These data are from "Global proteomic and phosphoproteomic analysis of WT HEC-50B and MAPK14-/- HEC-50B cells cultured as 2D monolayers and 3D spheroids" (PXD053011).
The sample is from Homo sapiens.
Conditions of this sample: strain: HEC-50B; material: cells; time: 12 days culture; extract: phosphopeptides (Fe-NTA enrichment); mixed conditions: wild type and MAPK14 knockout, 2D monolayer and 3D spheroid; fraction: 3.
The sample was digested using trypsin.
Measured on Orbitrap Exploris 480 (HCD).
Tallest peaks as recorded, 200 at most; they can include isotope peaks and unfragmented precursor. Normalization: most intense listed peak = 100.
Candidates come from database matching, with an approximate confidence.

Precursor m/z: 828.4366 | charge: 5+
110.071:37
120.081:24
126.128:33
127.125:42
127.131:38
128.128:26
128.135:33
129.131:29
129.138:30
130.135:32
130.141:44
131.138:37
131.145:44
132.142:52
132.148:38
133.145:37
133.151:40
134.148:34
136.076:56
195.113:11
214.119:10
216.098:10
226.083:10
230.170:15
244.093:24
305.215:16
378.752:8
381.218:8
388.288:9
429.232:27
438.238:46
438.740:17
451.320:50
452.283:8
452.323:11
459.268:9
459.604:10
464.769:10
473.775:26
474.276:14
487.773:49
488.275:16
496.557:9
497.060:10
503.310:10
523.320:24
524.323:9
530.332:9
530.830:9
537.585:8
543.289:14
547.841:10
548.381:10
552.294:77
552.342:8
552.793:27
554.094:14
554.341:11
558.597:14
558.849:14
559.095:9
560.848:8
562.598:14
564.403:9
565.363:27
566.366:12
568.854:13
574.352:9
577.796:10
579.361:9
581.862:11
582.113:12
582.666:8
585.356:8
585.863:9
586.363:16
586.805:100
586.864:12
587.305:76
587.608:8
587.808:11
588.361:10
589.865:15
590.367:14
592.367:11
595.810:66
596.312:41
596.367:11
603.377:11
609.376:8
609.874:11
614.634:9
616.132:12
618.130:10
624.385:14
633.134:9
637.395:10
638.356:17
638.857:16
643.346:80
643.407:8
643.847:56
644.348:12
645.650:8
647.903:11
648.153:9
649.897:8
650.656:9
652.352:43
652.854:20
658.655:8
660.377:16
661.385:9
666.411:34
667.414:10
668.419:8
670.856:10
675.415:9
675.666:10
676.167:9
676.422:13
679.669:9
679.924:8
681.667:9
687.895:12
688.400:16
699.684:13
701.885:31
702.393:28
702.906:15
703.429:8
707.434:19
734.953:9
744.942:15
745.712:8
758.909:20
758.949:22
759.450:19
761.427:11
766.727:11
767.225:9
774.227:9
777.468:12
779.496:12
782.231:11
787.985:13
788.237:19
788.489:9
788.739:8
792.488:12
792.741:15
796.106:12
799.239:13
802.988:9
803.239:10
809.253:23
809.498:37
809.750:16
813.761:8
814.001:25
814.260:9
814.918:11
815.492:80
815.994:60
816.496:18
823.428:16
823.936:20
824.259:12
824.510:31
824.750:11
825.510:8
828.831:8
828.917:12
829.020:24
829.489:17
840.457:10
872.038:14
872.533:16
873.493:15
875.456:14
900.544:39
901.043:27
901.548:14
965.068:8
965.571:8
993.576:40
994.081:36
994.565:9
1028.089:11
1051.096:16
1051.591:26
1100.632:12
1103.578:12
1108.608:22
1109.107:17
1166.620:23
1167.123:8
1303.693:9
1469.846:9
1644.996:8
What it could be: {"[TMTpro]-FAHTNVESLVNEYDDNGEGIILFRPSHLTNK[TMTpro]": "99%"}
Cleavages seen: 23 of 30 | Protein: Protein disulfide-isomerase A3 (PDIA3, P30101) | Location: 184-214 | Protein's organism: Homo sapiens | Observed mass: 4137.147 Da
Assignments:
m/z 110.071: imm. H
m/z 120.081: imm. F
m/z 126.128: tag reporter
m/z 127.125: tag reporter
m/z 127.131: tag reporter
m/z 128.128: tag reporter
m/z 128.135: tag reporter
m/z 129.131: tag reporter
m/z 129.138: tag reporter
m/z 130.135: tag reporter
m/z 130.141: tag reporter
m/z 131.138: tag reporter
m/z 131.145: tag reporter
m/z 132.142: tag reporter
m/z 132.148: tag reporter
m/z 133.145: tag reporter
m/z 133.151: tag reporter
m/z 134.148: tag reporter
m/z 136.076: imm. Y
m/z 214.119: internal NV
m/z 216.098: internal TN
m/z 226.083: internal NE-H2O
m/z 244.093: internal NE
m/z 305.215: intact tag
m/z 381.218: b4++
m/z 429.232: b5-H2O++
m/z 438.238: b5++
m/z 438.740: b5++ M+1
m/z 451.320: y1
m/z 452.283: b1
m/z 452.323: y1 M+1
m/z 487.773: b6++
m/z 488.275: b6++ M+1
m/z 523.320: b2
m/z 524.323: b2 M+1
m/z 543.289: b7-H2O++
m/z 552.294: b7++
m/z 552.793: b7++ M+1
m/z 565.363: y2
m/z 566.366: y2 M+1
m/z 586.805: b8-H2O++
m/z 587.305: b8-H2O++ M+1
m/z 587.808: b8-H2O++ M+2
m/z 595.810: b8++
m/z 596.312: b8++ M+1
m/z 643.346: b9-H2O++
m/z 643.847: b9-H2O++ M+1
m/z 644.348: b9-H2O++ M+2
m/z 652.352: b9++
m/z 652.854: b9++ M+1
m/z 660.377: b3
m/z 661.385: b3 M+1
m/z 666.411: y3
m/z 667.414: y3 M+1
m/z 668.419: y3 M+2
m/z 701.885: b10++
m/z 702.393: b10++ M+1
m/z 758.909: b11++
m/z 758.949: y10++
m/z 759.450: y10++ M+1
m/z 761.427: b4
m/z 779.496: y4
m/z 814.918: b12-NH3++
m/z 815.492: y11++
m/z 815.994: y11++ M+1
m/z 816.496: y11++ M+2
m/z 823.428: b12++
m/z 823.936: b12++ M+1
m/z 872.038: y12++
m/z 872.533: y12++ M+1
m/z 900.544: y13++
m/z 901.043: y13++ M+1
m/z 901.548: y13++ M+2
m/z 965.068: y14++
m/z 965.571: y14++ M+1
m/z 993.576: y15++
m/z 994.081: y15++ M+1
m/z 1100.632: y7
m/z 1103.578: b7
m/z 1303.693: b9